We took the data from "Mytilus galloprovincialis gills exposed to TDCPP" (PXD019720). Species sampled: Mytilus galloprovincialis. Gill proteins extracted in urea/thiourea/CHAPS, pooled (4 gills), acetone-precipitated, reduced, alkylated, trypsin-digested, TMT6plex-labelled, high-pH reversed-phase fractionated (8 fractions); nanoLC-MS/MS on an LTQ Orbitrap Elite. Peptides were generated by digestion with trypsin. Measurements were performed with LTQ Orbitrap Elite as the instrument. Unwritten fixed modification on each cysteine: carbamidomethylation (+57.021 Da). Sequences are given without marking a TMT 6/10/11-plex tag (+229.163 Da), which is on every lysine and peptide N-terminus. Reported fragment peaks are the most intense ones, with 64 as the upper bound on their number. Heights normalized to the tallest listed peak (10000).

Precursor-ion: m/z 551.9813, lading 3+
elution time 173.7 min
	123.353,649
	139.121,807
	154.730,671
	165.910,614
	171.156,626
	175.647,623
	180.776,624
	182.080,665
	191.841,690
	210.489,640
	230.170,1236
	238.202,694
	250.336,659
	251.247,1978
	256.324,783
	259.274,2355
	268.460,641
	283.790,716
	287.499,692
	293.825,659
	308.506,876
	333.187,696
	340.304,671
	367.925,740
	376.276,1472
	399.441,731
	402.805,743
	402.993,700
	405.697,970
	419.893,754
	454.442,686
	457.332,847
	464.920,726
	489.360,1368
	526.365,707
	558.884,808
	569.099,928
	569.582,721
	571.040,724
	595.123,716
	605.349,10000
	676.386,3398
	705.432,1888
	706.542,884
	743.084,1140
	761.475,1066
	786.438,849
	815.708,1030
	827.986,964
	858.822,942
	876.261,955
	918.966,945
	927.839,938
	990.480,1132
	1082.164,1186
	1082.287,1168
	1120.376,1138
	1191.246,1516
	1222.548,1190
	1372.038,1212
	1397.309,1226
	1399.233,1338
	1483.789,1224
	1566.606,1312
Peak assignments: 376.276: y1, 489.360: y2, 705.432: y4, 605.349: b3, 676.386: b4, 230.170: whole tag
Possible peptides:
1) LFDAICSEIK (confidence 0.98)
Mods: only the fixed ones
Chemical formula: C69[13C]8H126N14[15N]2O21S
Theoretical neutral mass: 1652.9213 Da
Intensity explained: 27%
Backbone bonds with an ion: 5 of 9
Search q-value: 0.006
From protein: Uncharacterized protein (MGAL_10B064882, A0A8B6D8W8)
Species: Mytilus galloprovincialis
Order taken from the database: L1-D3, I5-C6, S7-E8